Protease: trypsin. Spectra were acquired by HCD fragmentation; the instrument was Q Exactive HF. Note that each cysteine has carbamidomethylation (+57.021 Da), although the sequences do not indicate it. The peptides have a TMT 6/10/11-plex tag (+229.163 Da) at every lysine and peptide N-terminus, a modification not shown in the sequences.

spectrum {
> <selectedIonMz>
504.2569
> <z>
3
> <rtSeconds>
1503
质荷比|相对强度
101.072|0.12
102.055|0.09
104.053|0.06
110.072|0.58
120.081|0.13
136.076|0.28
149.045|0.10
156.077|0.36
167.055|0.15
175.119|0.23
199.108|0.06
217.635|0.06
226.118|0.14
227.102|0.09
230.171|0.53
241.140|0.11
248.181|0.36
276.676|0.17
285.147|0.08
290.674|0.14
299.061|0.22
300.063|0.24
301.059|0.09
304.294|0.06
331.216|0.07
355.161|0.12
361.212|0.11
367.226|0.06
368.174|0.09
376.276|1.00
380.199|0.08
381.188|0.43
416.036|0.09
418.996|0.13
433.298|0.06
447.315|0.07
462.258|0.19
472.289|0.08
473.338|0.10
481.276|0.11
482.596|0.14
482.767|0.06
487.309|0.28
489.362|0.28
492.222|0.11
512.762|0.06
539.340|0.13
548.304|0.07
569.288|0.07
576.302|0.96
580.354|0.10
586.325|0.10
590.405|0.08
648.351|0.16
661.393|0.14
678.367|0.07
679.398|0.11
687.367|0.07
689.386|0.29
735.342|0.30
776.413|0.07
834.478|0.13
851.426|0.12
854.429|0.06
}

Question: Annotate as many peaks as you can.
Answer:
156.077 → y1 +H
381.188 → y3 +PQ
735.342 → y6 +PEQ
368.174 → y6²⁺
331.216 → b1 +T
462.258 → b2 +M
576.302 → b3 +N
689.386 → b4 +I
776.413 → b5 +S
492.222 → y4-NH3
548.304 → a3
661.393 → a4
355.161 → PEQ internal
101.072 → imm. Q
102.055 → imm. E
104.053 → imm. M
110.072 → imm. H
230.171 → cleaved tag

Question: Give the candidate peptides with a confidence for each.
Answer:
* TMNISPEQPQH (high, 99%)

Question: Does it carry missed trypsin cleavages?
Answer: Zero missed sites.

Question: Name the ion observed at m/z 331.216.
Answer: What appears at m/z 331.216 is b1, namely the first residue (T), charge 1+.

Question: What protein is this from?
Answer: SEC23-interacting protein (Sec23ip, A6IA18), residues 995 to 1005.